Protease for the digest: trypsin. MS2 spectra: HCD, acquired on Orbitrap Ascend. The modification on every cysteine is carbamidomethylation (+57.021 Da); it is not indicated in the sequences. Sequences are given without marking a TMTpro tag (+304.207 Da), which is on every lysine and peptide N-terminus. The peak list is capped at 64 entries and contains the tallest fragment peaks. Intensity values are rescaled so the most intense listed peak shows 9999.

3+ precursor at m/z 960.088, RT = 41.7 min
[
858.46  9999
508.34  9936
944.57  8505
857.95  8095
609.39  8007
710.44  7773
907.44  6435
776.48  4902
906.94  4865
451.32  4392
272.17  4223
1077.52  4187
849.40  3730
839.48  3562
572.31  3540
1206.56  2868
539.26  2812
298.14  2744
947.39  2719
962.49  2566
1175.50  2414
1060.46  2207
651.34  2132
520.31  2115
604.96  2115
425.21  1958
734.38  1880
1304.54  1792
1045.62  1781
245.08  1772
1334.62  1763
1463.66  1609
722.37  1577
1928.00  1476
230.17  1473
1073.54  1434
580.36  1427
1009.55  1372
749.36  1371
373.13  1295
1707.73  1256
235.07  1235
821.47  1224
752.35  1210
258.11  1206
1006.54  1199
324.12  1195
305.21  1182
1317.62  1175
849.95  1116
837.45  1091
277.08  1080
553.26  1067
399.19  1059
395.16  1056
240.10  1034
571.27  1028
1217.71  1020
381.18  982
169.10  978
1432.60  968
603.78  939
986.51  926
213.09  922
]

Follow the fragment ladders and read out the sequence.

The neutral mass of the precursor (m/z 960.088, 3+) is 2877.242 Da.

The y ladder begins at 19.018 (water plus a proton) and is read from the C-terminus:
y1 451.32: +432.30 = K(+304.21)
y2 508.34: +57.02 = G
y3 609.39: +101.05 = T
y4 710.44: +101.05 = T
y5 839.48: +129.04 = E
y6 986.51: +147.03 = M(+15.99)
y7 1073.54: +87.03 = S
y9 1317.62: +244.08 = maybe D + E, or M(+15.99) + P; order not shown
MH+ exceeds the last y ion by 1560.63, corresponding to a gap of unknown composition

The b ladder begins at 1.007 (a proton) and is read from the N-terminus:
b ion 520.31: +519.30 = maybe N + T, or Q + S, after taking off the terminal +304.21; order not shown
b ion 651.34: +131.03 = M
b ion 947.39: +296.05 = a gap of unknown composition
b ion 1060.46: +113.07 = L/I
b ion 1175.50: +115.04 = D
b ion 1304.54: +129.04 = E
b ion 1432.60: +128.06 = Q

Across the two ladders, b 1432.60 to the complement of y 1317.62: 129.04 = E

Result: [519.30]M[296.05]LDEQE[244.08]SM[Oxidation]ETTGK, incomplete where a mass is shown. Leu and Ile weigh the same, so both are written L.

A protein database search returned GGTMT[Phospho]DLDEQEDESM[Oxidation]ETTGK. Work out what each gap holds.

[TMTpro]-GGT accounts for the 519.30 gap (calc. 519.298).
T[Phospho]D accounts for the 296.05 gap (calc. 296.041).
DE accounts for the 244.08 gap (calc. 244.070).
Calculated mass 2877.243 Da; observed 2877.242 Da.

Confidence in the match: 0.99
Annotated peaks:
235.07  internal-SM[Oxidation]
240.10  internal-EQ-H2O
245.08  internal-DE
258.11  internal-EQ
277.08  internal-M[Oxidation]E
305.21  intact tag
373.13  internal-DEQ
451.32  y1+
508.34  y2+
520.31  b3+
609.39  y3+
651.34  b4+
710.44  y4+
734.38  b5-H3PO4+
821.47  y5-H2O+
839.48  y5+
849.40  b6-H3PO4+
947.39  b6+
962.49  b7-H3PO4+
986.51  y6+
1009.55  y7-CH4SO+
1060.46  b7+
1073.54  y7+
1077.52  b8-H3PO4+
1175.50  b8+
1206.56  b9-H3PO4+
1304.54  b9+
1317.62  y9+
1334.62  b10-H3PO4+
1432.60  b10+
1463.66  b11-H3PO4+
1707.73  b13-H3PO4+